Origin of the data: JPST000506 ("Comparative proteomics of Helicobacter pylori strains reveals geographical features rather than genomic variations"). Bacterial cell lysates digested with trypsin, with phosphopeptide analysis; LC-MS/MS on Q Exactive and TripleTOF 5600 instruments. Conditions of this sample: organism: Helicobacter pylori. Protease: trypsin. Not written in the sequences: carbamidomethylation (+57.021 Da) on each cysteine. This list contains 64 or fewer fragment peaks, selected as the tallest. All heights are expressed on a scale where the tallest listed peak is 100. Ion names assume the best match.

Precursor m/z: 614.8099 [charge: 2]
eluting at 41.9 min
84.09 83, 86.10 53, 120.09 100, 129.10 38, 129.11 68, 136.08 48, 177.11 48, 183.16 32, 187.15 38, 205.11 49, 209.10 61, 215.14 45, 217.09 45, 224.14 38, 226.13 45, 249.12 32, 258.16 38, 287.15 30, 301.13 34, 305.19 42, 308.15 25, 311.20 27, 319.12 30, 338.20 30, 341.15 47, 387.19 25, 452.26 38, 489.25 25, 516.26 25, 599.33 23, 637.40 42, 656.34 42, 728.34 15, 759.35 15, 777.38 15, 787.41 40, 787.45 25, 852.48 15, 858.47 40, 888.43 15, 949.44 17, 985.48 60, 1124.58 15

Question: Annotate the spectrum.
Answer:
m/z 305.19: y3 +SAK
m/z 452.26: y4 +F
m/z 599.33: y5 +F
m/z 656.34: y6 +G
m/z 985.48: y9 +DTL
m/z 287.15: b5 2+
m/z 777.38: b7 +GF
m/z 129.10: y1-H2O
m/z 852.48: y8-H2O
m/z 226.13: b2-H2O
m/z 341.15: b3-H2O
m/z 759.35: b7-H2O
m/z 387.19: internal-DTLG

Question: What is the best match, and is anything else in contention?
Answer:
1. DKDTLGFFSAK [high, 99%]

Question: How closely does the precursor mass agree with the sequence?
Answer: The computed m/z is 614.8141; the error is therefore -6.8 ppm.

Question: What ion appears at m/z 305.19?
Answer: It is y3 at m/z 305.19: the last 3 residues (SAK), charge 1+.

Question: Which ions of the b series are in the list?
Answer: b5 and b7.

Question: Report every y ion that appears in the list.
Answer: y3, y4, y5, y6 and y9.